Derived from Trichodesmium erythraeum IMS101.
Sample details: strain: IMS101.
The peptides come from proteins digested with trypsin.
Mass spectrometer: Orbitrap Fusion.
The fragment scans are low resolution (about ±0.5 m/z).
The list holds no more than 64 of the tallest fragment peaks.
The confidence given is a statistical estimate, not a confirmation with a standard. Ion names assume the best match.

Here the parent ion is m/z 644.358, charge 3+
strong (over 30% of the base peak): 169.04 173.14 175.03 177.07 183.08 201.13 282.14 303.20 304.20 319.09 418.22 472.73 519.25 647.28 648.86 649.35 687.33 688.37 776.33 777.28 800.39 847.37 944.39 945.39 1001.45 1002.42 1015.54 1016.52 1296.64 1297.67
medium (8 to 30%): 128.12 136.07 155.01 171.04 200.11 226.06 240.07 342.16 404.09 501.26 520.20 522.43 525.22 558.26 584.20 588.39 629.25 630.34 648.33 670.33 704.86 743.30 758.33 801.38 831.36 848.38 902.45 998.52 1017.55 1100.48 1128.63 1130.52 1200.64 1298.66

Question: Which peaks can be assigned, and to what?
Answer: y1 = 175.03, y2 = 303.20, y3 = 418.22, y5 = 630.34, y6 = 687.33, y7 = 800.39, y9 = 1015.54, y10 = 1128.63, y12 = 1296.64, y12++ = 649.35, y14+++ = 525.22, b2 = 201.13, y6-NH3 = 670.33, y9-NH3 = 998.52, b2-H2O = 183.08, a2 = 173.14, y13-NH3++ or y13-H2O++ = 704.86, y6 isotope = 688.37

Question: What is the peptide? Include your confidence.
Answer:
1. VTASFEPAINTLGLVDKR (confidence 0.99)

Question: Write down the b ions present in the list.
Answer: b2.

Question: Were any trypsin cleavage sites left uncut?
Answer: 1, namely after K17.

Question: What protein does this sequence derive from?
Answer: PAP fibrillin (Tery_3872, Q10XW4), residues 122 to 139.